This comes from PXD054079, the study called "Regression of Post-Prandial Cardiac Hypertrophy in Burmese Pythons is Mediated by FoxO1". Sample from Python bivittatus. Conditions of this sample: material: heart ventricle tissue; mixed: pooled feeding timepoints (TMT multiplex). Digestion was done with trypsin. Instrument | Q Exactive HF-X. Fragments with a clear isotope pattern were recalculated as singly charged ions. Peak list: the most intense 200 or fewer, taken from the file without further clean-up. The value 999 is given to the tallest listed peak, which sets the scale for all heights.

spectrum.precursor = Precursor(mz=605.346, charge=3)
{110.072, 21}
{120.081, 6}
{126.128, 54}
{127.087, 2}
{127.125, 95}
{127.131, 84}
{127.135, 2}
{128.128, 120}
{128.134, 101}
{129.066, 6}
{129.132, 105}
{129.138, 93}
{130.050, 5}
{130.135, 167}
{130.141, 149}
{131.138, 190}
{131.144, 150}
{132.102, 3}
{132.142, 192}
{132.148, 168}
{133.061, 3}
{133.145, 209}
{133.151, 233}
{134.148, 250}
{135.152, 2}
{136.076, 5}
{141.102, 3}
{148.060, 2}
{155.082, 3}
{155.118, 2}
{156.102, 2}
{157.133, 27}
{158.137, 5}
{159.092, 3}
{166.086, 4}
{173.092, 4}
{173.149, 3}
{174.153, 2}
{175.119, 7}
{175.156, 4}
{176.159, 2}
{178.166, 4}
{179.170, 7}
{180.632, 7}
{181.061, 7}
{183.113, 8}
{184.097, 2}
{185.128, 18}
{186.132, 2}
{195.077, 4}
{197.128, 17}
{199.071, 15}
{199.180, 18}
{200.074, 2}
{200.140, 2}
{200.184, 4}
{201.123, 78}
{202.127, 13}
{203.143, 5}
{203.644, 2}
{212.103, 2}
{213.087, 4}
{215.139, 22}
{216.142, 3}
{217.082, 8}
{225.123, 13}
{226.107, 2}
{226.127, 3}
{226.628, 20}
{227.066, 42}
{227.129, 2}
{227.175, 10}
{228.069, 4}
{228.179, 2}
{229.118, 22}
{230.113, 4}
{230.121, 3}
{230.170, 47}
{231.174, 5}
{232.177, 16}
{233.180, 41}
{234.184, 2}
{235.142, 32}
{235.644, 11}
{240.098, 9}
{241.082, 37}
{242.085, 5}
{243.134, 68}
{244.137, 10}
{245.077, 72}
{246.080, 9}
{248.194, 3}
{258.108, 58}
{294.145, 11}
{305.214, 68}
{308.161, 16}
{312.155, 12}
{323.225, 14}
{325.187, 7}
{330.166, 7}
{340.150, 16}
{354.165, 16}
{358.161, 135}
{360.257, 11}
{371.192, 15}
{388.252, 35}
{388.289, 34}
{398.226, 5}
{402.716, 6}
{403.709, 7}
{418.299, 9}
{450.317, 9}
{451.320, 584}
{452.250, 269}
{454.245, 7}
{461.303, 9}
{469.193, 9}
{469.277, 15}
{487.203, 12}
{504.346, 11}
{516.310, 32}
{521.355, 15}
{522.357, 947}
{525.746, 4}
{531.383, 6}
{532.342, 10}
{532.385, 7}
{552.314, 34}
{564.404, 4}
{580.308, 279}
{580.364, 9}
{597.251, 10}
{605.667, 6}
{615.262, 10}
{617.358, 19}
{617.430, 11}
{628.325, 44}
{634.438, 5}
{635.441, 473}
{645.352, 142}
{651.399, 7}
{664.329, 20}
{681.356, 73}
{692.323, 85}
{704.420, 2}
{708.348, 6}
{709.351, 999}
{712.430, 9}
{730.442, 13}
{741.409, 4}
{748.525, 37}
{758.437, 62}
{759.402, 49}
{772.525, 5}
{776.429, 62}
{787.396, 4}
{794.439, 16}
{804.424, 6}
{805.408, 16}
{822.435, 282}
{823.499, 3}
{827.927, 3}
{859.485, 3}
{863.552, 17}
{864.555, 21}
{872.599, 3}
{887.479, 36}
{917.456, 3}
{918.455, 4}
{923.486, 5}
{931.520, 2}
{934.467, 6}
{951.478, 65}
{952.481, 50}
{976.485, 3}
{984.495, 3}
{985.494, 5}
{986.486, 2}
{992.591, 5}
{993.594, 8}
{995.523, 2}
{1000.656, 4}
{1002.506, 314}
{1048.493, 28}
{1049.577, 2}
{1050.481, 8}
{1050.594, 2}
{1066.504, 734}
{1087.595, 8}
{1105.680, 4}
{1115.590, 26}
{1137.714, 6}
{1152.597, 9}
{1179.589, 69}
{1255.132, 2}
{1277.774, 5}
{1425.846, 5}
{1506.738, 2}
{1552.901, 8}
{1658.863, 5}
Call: [TMTpro]-M[Oxidation]QELEDILAK[TMTpro]
Chance of being right: 99%
Calculated mass: 1813.0152 Da
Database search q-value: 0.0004
Protein match: Lamin-B1 (LMNB1, A0A9F5IP76)
Protein positions: 323-332
Protein's organism: Python bivittatus
Measured neutral mass: 1813.016 Da
Residues the ladder does not order: none
Fragment assignments: 709.351 b_3; 522.357 y_2; 1066.504 b_6; 451.320 y_1; 635.441 y_3; 1002.506 b_6-CH4SO; 822.435 b_4; 580.308 b_2; 452.250 b_1; 134.148 reporter ion; 133.151 reporter ion; 133.145 reporter ion; 132.142 reporter ion; 131.138 reporter ion; 132.148 reporter ion; 130.135 reporter ion; 131.144 reporter ion; 130.141 reporter ion; 645.352 b_3-CH4SO; 358.161 internal-LED; 128.128 reporter ion; 129.132 reporter ion; 128.134 reporter ion; 127.125 reporter ion; 129.138 reporter ion; 692.323 b_3-NH3; 127.131 reporter ion; 201.123 internal-DI-CO; 681.356 a_3; 245.077 internal-ED; 1179.589 b_7; 305.214 intact tag; 243.134 internal-EL; 951.478 b_5; 758.437 b_4-CH4SO; 258.108 internal-QE; 126.128 reporter ion; 952.481 b_5 isotope; 227.066 internal-ED-H2O; 748.525 y_4; 887.479 b_5-CH4SO; 552.314 a_2; 516.310 b_2-CH4SO; 1048.493 b_6-H2O; 157.133 internal-LA-CO; 1115.590 b_7-CH4SO; 215.139 internal-EL-CO; 229.118 internal-DI; 199.180 internal-IL-CO; 185.128 internal-LA; 863.552 y_5; 794.439 a_4; 340.150 internal-LED-H2O; 805.408 b_4-NH3; 371.192 internal-QEL; 202.127 internal-DI-CO isotope; 225.123 internal-EL-H2O; 487.203 internal-ELED; 504.346 y_2-H2O; 617.430 y_3-H2O; 227.175 internal-IL; 244.137 internal-EL isotope; 240.098 internal-QE-H2O; 246.080 internal-ED isotope; 217.082 internal-ED-CO; 804.424 b_4-H2O; 158.137 internal-LA-CO isotope; 992.591 y_6; 923.486 a_5; 200.184 internal-IL-CO isotope; 1105.680 y_7; 228.069 internal-ED-H2O isotope; 230.113 internal-QE-CO; 216.142 internal-EL-CO isotope; 230.121 internal-DI isotope; 226.127 internal-EL-H2O isotope; 186.132 internal-LA isotope; 127.135 reporter ion; 135.152 reporter ion; 228.179 internal-IL isotope